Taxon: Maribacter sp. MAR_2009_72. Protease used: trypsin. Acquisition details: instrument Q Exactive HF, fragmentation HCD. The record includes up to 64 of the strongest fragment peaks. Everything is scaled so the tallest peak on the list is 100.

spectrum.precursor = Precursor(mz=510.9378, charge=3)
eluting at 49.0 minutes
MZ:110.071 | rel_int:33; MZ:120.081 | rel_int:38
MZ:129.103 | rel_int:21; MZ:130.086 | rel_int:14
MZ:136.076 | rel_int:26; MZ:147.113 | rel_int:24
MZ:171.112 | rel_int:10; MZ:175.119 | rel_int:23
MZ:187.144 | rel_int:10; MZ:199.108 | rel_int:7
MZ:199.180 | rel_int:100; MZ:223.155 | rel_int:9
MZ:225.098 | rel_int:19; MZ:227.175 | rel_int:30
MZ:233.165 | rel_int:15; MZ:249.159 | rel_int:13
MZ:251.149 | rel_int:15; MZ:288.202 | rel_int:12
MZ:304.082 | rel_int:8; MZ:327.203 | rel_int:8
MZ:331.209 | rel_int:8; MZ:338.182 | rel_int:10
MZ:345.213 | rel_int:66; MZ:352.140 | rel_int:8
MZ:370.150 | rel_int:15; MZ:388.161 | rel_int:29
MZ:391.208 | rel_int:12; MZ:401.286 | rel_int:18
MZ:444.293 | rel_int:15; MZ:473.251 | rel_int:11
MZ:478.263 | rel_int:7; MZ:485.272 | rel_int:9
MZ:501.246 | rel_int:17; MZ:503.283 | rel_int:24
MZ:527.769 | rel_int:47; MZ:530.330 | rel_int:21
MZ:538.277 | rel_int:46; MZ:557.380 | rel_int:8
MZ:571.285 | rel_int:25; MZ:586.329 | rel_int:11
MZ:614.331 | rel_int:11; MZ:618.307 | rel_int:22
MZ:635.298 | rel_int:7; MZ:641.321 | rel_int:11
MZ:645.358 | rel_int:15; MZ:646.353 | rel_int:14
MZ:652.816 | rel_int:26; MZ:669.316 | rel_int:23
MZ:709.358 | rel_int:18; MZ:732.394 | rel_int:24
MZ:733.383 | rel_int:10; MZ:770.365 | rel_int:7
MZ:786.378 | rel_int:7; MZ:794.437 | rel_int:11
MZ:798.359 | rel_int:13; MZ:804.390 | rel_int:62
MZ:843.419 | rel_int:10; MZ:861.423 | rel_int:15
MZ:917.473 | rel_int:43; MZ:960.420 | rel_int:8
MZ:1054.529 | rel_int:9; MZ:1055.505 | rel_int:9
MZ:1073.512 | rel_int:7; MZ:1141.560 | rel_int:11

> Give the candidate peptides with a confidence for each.
ILYSHLWDGTPTK [near certain, 99%]

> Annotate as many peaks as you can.
147.113	y1
345.213	y3
503.283	y5
618.307	y6
804.390	y7
917.473	y8
1054.529	y9
527.769	y9++
1141.560	y10
571.285	y10++
652.816	y11++
709.358	y12++
227.175	b2
614.331	b5
129.103	y1-H2O
130.086	y1-NH3
327.203	y3-H2O
485.272	y5-H2O
786.378	y7-H2O
199.180	a2
171.112	int. TP-CO
199.108	int. TP
223.155	int. HL-CO
225.098	int. SH
251.149	int. HL
338.182	int. SHL
370.150	int. YSH-H2O
388.161	int. YSH
501.246	int. LYSH
110.071	imm(H)
136.076	imm(Y)

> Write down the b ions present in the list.
b2 and b5.